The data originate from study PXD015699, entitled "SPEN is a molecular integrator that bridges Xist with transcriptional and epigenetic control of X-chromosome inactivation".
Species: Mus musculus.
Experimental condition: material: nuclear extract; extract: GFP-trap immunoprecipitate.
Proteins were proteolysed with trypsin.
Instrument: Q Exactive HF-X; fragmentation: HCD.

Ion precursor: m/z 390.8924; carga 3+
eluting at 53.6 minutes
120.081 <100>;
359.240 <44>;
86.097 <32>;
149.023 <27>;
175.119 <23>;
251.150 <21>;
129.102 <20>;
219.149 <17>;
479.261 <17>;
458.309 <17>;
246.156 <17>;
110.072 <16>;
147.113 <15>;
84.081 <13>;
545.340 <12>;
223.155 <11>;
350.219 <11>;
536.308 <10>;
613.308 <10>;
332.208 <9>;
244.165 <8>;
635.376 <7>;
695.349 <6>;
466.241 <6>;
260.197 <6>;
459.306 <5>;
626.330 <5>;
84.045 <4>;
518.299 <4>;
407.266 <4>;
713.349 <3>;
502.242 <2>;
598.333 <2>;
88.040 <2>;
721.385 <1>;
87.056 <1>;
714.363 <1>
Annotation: y1 +R = 175.119; y2 +A = 246.156; y3 +L = 359.240; y4 +V = 458.309; y5 +S = 545.340; b2 +HL = 251.150; b3 +V = 350.219; b4 +E = 479.261; b5 +F = 626.330; b3-H2O = 332.208; b6-H2O = 695.349; a2 = 223.155; a5 = 598.333; immonium E-H2O = 84.045; immonium L/I = 86.097; immonium H = 110.072; immonium F = 120.081
Match: HLVEFSVLAR, probability 99%
Precursor mass error: -0.3 ppm; Explained intensity: 68%; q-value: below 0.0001; Taxon: Mus musculus; Measured neutral mass: 1169.655 Da; Residues whose order the peaks leave open: H1-L2